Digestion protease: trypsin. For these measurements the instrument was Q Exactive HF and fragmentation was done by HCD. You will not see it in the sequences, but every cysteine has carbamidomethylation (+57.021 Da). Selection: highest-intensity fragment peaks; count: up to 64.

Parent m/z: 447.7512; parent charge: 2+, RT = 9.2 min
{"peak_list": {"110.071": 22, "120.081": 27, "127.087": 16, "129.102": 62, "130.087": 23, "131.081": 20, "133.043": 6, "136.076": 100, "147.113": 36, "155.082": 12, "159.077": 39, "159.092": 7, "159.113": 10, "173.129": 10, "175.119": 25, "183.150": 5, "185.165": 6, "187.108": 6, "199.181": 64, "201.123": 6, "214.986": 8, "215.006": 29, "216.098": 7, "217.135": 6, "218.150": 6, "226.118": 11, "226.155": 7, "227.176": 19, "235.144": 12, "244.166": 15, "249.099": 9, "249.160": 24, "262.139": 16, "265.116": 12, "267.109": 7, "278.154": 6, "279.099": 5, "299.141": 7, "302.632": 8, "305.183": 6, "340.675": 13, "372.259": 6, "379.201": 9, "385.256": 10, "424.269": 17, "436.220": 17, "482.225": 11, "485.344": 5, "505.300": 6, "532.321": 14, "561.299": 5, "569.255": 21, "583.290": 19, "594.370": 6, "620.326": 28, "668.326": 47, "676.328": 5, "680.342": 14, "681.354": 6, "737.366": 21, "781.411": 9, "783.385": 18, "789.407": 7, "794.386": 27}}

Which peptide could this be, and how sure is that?
* IIVSGYDK (prob. 0.99)

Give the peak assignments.
147.113: y_1
262.139: y_2
482.225: y_4
569.255: y_5
668.326: y_6
781.411: y_7
227.176: b_2
129.102: y_1-H2O
130.087: y_1-NH3
199.181: a_2
136.076: imm Y